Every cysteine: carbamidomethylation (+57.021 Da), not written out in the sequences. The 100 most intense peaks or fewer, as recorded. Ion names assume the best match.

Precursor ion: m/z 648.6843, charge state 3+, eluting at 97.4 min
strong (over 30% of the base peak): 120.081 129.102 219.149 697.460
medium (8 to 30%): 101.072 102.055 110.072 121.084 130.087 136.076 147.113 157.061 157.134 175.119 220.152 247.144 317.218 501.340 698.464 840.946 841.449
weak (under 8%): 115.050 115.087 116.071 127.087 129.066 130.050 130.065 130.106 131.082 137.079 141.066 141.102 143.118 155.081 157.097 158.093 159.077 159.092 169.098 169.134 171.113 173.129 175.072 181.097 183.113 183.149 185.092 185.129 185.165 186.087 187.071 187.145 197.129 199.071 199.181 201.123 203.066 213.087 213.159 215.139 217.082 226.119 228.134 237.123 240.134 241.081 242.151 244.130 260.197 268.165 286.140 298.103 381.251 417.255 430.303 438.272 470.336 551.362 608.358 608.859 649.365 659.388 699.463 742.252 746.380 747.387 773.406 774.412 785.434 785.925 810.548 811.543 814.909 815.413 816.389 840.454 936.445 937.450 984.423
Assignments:
147.113 → y1
260.197 → y2
317.218 → y3
430.303 → y4
501.340 → y5
697.460 → y7
810.548 → y8
785.434 → y15²⁺
247.144 → b2
129.102 → y1-H2O
130.087 → y1-NH3
840.454 → y16-H2O²⁺
840.946 → y16-NH3²⁺
219.149 → a2
242.151 → ALG internal
268.165 → PVA internal
381.251 → IPVA internal
438.272 → PVALG internal
101.072 → imm Q
102.055 → imm E
120.081 → imm F
121.084 → imm F iso1
220.152 → a2 iso1
698.464 → y7 iso1
699.463 → y7 iso2
841.449 → y16-NH3²⁺ iso1
Match: FVQGEESNDKIPVALGLK
Estimated confidence: confident
Modified residues: none; Molecular formula: C87H142N22O28; Precursor mass error: -2.7 ppm; Backbone bonds with an ion: 9 of 17; Protein match: Interleukin-1 beta (IL1B, P01584); Residues: 162-179; Protein's organism: Homo sapiens; Precursor neutral mass: 1943.031 Da

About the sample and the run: Taxon: Homo sapiens. Fragment ions were generated by HCD.